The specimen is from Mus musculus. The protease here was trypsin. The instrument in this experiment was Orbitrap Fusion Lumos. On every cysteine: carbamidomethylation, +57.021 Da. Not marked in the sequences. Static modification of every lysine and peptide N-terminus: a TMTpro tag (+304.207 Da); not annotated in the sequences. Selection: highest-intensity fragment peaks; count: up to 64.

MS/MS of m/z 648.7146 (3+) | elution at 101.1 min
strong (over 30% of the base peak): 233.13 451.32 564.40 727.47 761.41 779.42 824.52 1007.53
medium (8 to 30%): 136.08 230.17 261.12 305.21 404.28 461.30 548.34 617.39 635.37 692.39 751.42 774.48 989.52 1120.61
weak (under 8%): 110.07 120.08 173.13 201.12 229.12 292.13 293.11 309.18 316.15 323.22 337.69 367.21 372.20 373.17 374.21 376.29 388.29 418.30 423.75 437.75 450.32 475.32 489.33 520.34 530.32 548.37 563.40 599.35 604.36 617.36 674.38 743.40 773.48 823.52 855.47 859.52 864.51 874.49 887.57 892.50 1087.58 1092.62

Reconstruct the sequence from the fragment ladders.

The precursor at m/z 648.7146 with charge 3+ has a neutral mass of 1943.122 Da.

y ions in order from the C-terminus, measured from water plus a proton (19.018):
y1 451.32: +432.30 = K(+304.21)
y2 564.40: +113.08 = L/I
y3 727.47: +163.07 = Y
y4 824.52: +97.05 = P
Intact peptide (MH+) less the final y ion: 1119.61 = a gap of unknown composition

b ladder (N-terminus first), start = proton (1.007):
b1 404.28: +403.27 = V with the terminal +304.21
b2 461.30: +57.02 = G
b3 548.34: +87.04 = S
b4 635.37: +87.03 = S
b5 692.39: +57.02 = G
b6 779.42: +87.03 = S
b7 892.50: +113.08 = L/I
b8 1007.53: +115.03 = D
b9 1120.61: +113.08 = L/I

The peptide comes out as VGSSGSLDLPYLK, calculated mass 1943.122 Da. The mass differences alone cannot distinguish L from I.

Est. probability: 0.99
Marked peaks:
- 136.08: immonium Y
- 173.13: int SL-28
- 201.12: int SL
- 229.12: int LD
- 233.13: int PY-28
- 261.12: int PY
- 305.21: intact tag
- 316.15: int SLD
- 373.17: int GSLD
- 374.21: int LPY
- 376.29: a1
- 404.28: b1
- 451.32: y1
- 461.30: b2
- 520.34: a3
- 530.32: b3-18
- 548.34: b3
- 564.40: y2
- 617.36: b4-18
- 635.37: b4
- 674.38: b5-18
- 692.39: b5
- 727.47: y3
- 751.42: a6
- 761.41: b6-18
- 779.42: b6
- 824.52: y4
- 864.51: a7
- 874.49: b7-18
- 892.50: b7
- 989.52: b8-18
- 1007.53: b8
- 1092.62: a9
- 1120.61: b9